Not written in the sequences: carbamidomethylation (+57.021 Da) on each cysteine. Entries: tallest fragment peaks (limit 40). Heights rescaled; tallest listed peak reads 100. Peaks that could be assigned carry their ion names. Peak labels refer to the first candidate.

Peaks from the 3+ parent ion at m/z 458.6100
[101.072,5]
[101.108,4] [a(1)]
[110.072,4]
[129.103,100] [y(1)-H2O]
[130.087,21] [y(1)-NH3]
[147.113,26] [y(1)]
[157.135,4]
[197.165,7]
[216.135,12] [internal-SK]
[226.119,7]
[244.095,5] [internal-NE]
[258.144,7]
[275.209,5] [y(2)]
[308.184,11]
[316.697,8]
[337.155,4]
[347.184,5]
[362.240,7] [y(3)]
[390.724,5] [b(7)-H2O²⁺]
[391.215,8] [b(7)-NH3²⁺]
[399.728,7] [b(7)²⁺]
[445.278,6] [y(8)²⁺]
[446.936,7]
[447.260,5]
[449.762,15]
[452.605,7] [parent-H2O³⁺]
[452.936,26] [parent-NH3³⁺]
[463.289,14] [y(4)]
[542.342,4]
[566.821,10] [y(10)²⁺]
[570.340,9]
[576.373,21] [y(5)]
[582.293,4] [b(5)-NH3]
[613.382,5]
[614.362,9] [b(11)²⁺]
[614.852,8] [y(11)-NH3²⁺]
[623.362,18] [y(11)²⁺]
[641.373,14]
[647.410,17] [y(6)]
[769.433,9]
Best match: KLNENKALTSKK
Posterior probability: 99%
Molecular formula: C59H108N18O19 | Precursor error: +3.2 ppm | Intensity explained: 72% | Bonds covered: 9 of 11 | Organism: Homo sapiens

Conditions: Sample origin: Homo sapiens. Experimental condition: material: cells; extract: HLA class I bound peptides (immunoprecipitation); method: Q Exactive. Precursors were fragmented using HCD.